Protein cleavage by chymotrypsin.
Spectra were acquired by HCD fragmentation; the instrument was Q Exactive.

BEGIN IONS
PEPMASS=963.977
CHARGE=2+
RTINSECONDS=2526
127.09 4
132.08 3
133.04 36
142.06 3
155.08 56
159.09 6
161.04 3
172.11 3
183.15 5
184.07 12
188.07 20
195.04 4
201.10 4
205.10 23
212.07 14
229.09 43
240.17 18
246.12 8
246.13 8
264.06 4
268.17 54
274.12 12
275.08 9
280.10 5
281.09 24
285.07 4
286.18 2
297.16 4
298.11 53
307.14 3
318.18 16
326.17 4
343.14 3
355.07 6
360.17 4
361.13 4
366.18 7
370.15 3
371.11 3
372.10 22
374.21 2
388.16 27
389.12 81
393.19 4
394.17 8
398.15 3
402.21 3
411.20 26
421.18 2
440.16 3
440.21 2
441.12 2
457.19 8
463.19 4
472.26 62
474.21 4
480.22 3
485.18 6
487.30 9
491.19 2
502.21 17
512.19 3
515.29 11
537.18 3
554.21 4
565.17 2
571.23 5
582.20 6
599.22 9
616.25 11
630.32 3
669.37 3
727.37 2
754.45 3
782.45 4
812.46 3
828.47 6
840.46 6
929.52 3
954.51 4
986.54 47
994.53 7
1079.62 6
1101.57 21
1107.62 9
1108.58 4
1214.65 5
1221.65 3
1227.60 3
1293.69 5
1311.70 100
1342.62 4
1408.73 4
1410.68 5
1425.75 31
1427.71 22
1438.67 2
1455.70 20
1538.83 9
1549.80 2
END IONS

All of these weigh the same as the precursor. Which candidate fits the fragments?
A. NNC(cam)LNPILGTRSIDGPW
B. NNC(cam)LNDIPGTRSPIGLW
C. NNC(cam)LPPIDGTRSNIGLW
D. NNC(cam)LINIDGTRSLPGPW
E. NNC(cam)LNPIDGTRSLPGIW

The peptide is NNC(cam)LNPIDGTRSLPGIW (E).

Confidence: very high
Peak assignments: 127.09 internal-PG-CO | 133.04 imm(C(cam)) | 155.08 internal-PG | 159.09 imm(W) | 201.10 a2 | 205.10 y1 | 212.07 b2-NH3 | 229.09 b2 | 246.13 internal-C(cam)L-CO | 268.17 internal-LPG | 274.12 internal-C(cam)L | 275.08 internal-NC(cam) | 318.18 y2 | 326.17 internal-PID | 361.13 a3 | 371.11 b3-H2O | 372.10 b3-NH3 | 388.16 internal-NC(cam)L | 389.12 b3 | 402.21 internal-GTRS | 440.21 internal-NPID | 472.26 y4 | 474.21 a4 | 485.18 b4-NH3 | 502.21 b4 | 599.22 b5-NH3 | 616.25 b5 | 828.47 y7 | 929.52 y8 | 986.54 y9 | 1101.57 y10 | 1214.65 y11 | 1293.69 y12-H2O | 1311.70 y12 | 1342.62 b12 | 1408.73 y13-NH3 | 1425.75 y13 | 1427.71 a13 | 1438.67 b13-NH3 | 1455.70 b13 | 1538.83 y14